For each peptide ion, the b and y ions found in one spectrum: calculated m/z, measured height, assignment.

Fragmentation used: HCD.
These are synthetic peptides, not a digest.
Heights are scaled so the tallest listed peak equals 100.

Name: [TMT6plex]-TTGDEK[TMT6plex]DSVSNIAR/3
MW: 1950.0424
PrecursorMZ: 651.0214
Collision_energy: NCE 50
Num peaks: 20
175.119 100 y1+
246.156 16 y2+
331.218 24 b1+
359.240 8 y3+
432.266 10 b2+
473.283 12 y4+
489.287 9 b3+
545.811 6 b6++
560.315 13 y5+
603.324 35 b7++
604.314 52 b4+
646.840 12 b8++
659.383 8 y6+
674.375 2 y10++
696.375 2 b9++
733.357 13 b5+
739.891 1 b10++
746.416 42 y7+
796.912 1 b11++
861.442 9 y8+

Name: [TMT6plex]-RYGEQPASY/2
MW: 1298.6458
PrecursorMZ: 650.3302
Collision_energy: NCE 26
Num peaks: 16
182.081 13 y1+
269.113 30 y2+
340.150 2 y3+
368.203 11 b4++
386.271 7 b1+
432.232 41 b5++
437.203 44 y4+
480.759 35 b6++
516.277 100 b7++
559.793 97 b8++
565.262 8 y5+
735.399 27 b4+
863.457 56 b5+
914.389 4 y8+
1031.547 21 b7+
1118.579 5 b8+

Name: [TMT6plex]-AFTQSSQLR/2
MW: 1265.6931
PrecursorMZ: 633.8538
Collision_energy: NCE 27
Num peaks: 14
175.119 100 y1+
288.203 7 y2+
301.207 73 b1+
448.276 33 b2+
549.323 20 b3+
590.326 7 y5+
677.382 27 b4+
718.384 13 y6+
764.414 13 b5+
819.432 27 y7+
851.446 13 b6+
966.500 33 y8+
979.505 27 b7+
1092.589 27 b8+

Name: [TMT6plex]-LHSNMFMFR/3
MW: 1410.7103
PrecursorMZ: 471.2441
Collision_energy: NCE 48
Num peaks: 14
175.119 37 y1+
240.660 35 b2++
284.176 12 b3++
322.187 14 y2+
341.198 10 b4++
343.254 100 b1+
453.228 19 y3+
480.313 27 b2+
567.345 4 b3+
600.296 14 y4+
681.388 4 b4+
731.337 4 y5+
845.380 1 y6+
932.412 1 y7+

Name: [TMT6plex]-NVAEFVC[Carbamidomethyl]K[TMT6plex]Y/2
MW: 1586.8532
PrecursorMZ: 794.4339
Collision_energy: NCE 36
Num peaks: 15
344.213 100 b1+
443.282 67 b2+
514.319 51 b3+
539.339 33 y2+
643.361 91 b4+
699.370 70 y3+
703.897 16 b8++
790.430 69 b5+
798.438 32 y4+
889.498 37 b6+
945.507 31 y5+
1049.529 13 b7+
1074.549 23 y6+
1145.586 39 y7+
1244.655 17 y8+

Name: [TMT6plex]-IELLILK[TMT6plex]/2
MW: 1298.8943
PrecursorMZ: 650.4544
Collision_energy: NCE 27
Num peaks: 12
343.254 90 b1+
376.276 100 y1+
472.297 50 b2+
489.360 89 y2+
585.381 28 b3+
602.444 81 y3+
698.465 72 b4+
715.528 45 y4+
811.549 59 b5+
828.612 48 y5+
924.633 46 b6+
957.655 62 y6+

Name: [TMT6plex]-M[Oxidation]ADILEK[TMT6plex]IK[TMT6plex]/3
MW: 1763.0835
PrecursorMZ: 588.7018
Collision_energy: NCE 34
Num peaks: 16
376.276 31 y1+
377.206 9 b1+
423.812 42 y3++
448.243 2 b2+
488.334 14 y4++
489.360 13 y2+
544.876 17 y5++
563.270 23 b3+
601.418 100 y6++
638.373 7 b7++
658.931 13 y7++
676.354 4 b4+
694.450 39 y8++
789.438 2 b5+
846.618 2 y3+
918.480 2 b6+

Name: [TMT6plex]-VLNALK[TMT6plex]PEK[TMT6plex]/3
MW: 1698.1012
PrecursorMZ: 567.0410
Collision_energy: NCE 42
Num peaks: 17
329.239 46 b1+
376.276 42 y1+
442.323 19 b2+
480.318 8 y4++
505.318 8 y2+
536.860 6 y5++
549.376 22 b6++
556.366 32 b3+
572.379 7 y6++
602.371 100 y3+
627.403 30 b4+
629.400 15 y7++
662.424 2 b8++
685.942 17 y8++
740.487 22 b5+
959.629 6 y4+
1072.713 3 y5+

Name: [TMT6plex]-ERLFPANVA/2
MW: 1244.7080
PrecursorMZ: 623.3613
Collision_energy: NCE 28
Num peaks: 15
189.123 7 y2+
359.213 3 b1+
388.237 7 b4++
436.763 7 b5++
471.256 10 y5+
472.282 10 b6++
515.314 14 b2+
529.303 100 b7++
578.837 87 b8++
618.325 3 y6+
628.398 3 b3+
775.466 16 b4+
887.510 4 y8+
943.556 12 b6+
1057.599 31 b7+

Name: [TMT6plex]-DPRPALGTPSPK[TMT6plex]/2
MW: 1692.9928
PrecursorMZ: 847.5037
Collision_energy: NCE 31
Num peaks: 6
345.197 4 b1+
473.328 2 y2+
657.413 1 y4+
675.409 100 y11++
1096.656 2 y9+
1349.810 3 y11+

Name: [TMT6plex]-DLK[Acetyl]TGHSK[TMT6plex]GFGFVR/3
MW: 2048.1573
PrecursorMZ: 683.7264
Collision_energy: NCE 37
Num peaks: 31
175.119 44 y1+
274.187 4 y2+
345.197 39 b1+
421.256 2 y3+
458.281 11 b2+
462.261 4 b6++
478.277 5 y4+
505.777 2 b7++
520.316 3 y7++
563.832 9 y8++
625.346 3 y5+
628.387 18 b3+
632.362 6 y9++
660.872 5 y10++
682.367 10 y6+
684.406 100 b8++
711.396 10 y11++
712.917 2 b9++
729.434 7 b4+
786.456 11 b5+
796.449 8 y12++
814.962 4 b11++
852.991 11 y13++
888.496 5 b12++
923.515 3 b6+
938.030 11 b13++
1010.547 1 b7+
1039.625 2 y7+
1126.657 5 y8+
1320.737 2 y10+
1421.785 2 y11+

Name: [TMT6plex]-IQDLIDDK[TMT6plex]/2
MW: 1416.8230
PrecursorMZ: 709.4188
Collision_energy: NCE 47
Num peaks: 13
343.254 57 b1+
376.276 75 y1+
471.313 21 b2+
491.303 30 y2+
586.340 100 b3+
606.330 13 y3+
699.424 16 b4+
719.414 6 y4+
812.508 4 b5+
832.498 5 y5+
927.535 4 b6+
947.525 2 y6+
1042.562 2 b7+